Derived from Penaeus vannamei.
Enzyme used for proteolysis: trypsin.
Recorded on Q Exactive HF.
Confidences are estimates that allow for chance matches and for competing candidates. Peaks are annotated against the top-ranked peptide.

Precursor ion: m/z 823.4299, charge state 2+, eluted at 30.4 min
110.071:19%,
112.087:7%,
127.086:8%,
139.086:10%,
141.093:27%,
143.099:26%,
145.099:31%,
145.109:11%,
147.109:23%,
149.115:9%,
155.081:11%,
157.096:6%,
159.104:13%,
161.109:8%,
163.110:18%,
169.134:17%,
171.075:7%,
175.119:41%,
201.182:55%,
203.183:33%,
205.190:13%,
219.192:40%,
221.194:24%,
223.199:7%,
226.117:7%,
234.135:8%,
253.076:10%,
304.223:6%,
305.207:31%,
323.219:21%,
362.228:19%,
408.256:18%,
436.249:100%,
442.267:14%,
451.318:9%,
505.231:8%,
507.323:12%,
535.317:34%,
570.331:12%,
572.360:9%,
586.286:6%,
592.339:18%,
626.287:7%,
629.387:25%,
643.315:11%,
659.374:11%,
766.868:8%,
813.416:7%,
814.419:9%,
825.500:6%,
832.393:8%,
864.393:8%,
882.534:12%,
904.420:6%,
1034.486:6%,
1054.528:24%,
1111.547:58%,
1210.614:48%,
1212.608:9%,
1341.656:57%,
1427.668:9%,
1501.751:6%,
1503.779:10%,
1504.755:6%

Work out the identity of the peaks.
imm(R-NH3) = 112.087 | y1 = 175.119 | a1 = 408.256 | b1 = 436.249 | a2 = 507.323 | b2 = 535.317 | y5 = 586.286 | b3 = 592.339 | y6-NH3 = 626.287 | y6 = 643.315 | y8 = 813.416 | parent-H2O++ = 814.419 | y11 = 1054.528 | y12 = 1111.547 | y13 = 1210.614

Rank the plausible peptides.
[iTRAQ8plex]-MVGPSGGLGPQGER
P(correct): 99%

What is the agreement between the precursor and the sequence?
Calculation gives m/z 823.4353, hence an error of -6.6 ppm.

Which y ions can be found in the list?
y1, y5, y6, y8, y11, y12 and y13.

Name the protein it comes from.
Fibril-forming collagen alpha chain-like (C7M84_006818, A0A423TE44), residues 698 to 711; the same sequence is also encoded elsewhere (other genes: 1).

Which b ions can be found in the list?
b1, b2 and b3.